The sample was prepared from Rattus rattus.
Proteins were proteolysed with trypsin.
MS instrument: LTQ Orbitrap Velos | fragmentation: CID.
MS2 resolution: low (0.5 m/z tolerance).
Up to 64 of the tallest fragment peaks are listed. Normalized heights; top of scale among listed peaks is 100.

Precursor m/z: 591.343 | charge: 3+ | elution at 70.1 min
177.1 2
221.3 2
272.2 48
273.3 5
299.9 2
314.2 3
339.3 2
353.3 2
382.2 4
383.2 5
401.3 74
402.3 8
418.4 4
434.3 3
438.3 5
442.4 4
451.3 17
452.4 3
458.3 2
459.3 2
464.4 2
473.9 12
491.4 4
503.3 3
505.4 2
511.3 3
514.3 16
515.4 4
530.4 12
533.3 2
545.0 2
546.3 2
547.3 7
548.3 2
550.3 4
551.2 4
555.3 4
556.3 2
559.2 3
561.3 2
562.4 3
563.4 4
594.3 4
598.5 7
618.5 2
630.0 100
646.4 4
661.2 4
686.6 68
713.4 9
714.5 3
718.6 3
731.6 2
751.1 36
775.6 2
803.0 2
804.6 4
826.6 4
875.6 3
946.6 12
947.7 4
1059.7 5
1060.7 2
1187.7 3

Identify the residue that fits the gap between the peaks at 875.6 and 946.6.
Observed 71.0, residue mass 71.0, matched to alanine (A).

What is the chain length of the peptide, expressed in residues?
Peptide length = 14 residues.

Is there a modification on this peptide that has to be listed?
Reportable modification: yes; an iTRAQ 8-plex tag on the N-terminus.

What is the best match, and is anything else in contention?
(itraq8)-LSGLEAALQALEPR [almost certain, 99%]

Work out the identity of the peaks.
630.0 → b10(2+)
401.3 → y3
686.6 → b11(2+)
272.2 → y2
751.1 → b12(2+)
514.3 → y4
473.9 → b7(2+)
946.6 → b7
530.4 → b8(2+)
713.4 → y6
402.3 → y3 iso1
1059.7 → b8
383.2 → y3-18
515.4 → y4 iso1
947.7 → b7 iso1
826.6 → y7
418.4 → b1
804.6 → b5
1187.7 → b9
562.4 → b3
875.6 → b6
714.5 → y6 iso1
1060.7 → b8 iso1
505.4 → b2

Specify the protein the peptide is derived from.
Spectrin, beta, non-erythrocytic 4 (Sptbn4, A0A0G2K677, Rattus norvegicus), residues 1068 to 1081; number of other genes with the same peptide: 1.

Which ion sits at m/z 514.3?
Peak at m/z 514.3, assigned y4: the last 4 residues (LEPR), charge 1+.

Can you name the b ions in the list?
b1, b2, b3, b5, b6, b7, b8, b9, b10, b11 and b12.